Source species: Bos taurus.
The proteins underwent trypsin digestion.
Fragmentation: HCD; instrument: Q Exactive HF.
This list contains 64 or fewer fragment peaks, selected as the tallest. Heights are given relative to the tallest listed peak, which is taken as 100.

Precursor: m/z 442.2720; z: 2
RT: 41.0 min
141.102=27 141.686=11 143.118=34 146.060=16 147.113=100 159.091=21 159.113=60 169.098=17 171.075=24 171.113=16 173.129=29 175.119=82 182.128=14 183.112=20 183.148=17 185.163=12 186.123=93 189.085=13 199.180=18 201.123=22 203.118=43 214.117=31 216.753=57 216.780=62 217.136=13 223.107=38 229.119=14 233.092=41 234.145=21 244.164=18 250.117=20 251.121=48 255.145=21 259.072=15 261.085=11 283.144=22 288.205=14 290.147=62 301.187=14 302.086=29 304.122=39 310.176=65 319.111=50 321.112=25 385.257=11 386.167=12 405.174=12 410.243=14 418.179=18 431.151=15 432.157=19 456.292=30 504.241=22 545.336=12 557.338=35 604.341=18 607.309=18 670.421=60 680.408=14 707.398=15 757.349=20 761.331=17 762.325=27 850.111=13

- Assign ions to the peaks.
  [(175.119, "y1 +R"), (385.257, "y3 +IP"), (456.292, "y4 +A"), (557.338, "y5 +T"), (670.421, "y6 +L"), (214.117, "b2 +NV"), (255.145, "y2-NH3"), (310.176, "b3-NH3"), (410.243, "b4-H2O"), (186.123, "a2")]

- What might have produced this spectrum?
  NVLTAIPR (confidence 98%)

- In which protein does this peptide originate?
  Exportin-4 (XPO4, F1MVW4), residues 358 to 365.

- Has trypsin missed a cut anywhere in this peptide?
  Missed cleavages: none.